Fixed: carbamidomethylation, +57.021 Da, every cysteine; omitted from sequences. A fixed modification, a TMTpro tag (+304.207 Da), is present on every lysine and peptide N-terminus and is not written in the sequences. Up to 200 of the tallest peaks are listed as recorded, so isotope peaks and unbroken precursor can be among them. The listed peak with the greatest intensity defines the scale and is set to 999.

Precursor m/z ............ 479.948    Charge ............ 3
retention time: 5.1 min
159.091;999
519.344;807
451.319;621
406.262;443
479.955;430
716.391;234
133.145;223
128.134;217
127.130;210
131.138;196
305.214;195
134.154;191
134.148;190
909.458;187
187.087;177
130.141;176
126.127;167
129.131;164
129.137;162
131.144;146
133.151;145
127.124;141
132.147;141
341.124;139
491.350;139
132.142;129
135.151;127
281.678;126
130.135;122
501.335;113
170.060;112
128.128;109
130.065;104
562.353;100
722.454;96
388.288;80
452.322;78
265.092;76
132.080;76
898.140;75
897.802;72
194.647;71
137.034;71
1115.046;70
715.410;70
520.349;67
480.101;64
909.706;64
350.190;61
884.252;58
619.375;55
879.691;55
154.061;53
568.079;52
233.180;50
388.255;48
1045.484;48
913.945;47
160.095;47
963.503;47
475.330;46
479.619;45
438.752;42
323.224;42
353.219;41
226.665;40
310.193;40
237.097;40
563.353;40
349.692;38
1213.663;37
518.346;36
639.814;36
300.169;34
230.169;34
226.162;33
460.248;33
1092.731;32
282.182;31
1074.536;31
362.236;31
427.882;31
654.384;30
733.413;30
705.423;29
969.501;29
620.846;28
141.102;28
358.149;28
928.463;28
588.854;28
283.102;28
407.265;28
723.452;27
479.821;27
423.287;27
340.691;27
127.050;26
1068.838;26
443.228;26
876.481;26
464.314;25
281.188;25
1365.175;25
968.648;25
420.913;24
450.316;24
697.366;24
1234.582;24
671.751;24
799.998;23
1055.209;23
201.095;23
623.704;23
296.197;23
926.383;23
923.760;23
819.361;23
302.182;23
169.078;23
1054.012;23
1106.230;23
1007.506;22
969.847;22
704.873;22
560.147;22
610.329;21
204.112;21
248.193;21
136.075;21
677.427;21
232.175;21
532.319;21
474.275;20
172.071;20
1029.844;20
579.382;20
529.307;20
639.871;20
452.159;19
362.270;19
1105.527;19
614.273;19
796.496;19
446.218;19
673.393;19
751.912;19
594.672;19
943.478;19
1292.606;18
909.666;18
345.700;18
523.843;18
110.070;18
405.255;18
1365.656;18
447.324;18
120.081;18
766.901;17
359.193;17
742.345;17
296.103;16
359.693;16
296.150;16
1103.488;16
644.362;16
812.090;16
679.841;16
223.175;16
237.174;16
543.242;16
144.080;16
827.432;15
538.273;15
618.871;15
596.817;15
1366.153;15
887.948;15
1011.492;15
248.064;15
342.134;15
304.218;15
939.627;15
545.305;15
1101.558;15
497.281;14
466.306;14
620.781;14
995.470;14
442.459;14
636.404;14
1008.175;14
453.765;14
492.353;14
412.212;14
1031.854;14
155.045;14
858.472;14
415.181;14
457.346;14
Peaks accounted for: 126.127 reporter ion, 127.124 reporter ion, 127.130 reporter ion, 128.128 reporter ion, 128.134 reporter ion, 129.131 reporter ion, 129.137 reporter ion, 130.135 reporter ion, 130.141 reporter ion, 131.138 reporter ion, 131.144 reporter ion, 132.142 reporter ion, 132.147 reporter ion, 133.145 reporter ion, 133.151 reporter ion, 134.148 reporter ion, 134.154 reporter ion, 135.151 reporter ion, 159.091 immonium W, 160.095 immonium W 13C, 172.071 internal-NG, 226.162 y1²⁺, 281.678 y2²⁺, 282.182 y2²⁺ 13C, 283.102 internal-NGQ[-17.0265], 300.169 internal-LW, 305.214 intact tag, 310.193 y3²⁺, 358.149 internal-WNG, 406.262 b1, 407.265 b1 13C, 451.319 y1, 452.322 y1 13C, 460.248 y5²⁺, 474.275 precursor-NH3³⁺, 491.350 a2, 492.353 a2 13C, 501.335 b2-H2O, 519.344 b2, 520.349 b2 13C, 562.353 y2, 563.353 y2 13C, 619.375 y3, 677.427 a3, 705.423 b3, 716.391 y4-NH3, 733.413 y4, 858.472 b5-H2O, 876.481 b5, 969.501 b6-H2O
Proposed sequence: TLWNGQ[-17.0265]K (confidence 90%)
Elemental formula: C54[13C]14H106N12[15N]4O17; Explained intensity: 59%; Cleavages seen: 6 of 6; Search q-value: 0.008; Protein: Adenylyl cyclase-associated protein 1 (CAP1, Q01518); Residues: 459-465; Species: Homo sapiens; Stretches of unproven order: none

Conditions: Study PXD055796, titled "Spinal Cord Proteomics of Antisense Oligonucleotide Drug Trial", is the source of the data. Species of origin: Homo sapiens. Sample details: run type: fraction series; material: spinal cord tissue; extract: high-pH reversed-phase peptide fraction; fraction: 23. Cleaved with trypsin. These are HCD spectra acquired on Orbitrap Astral.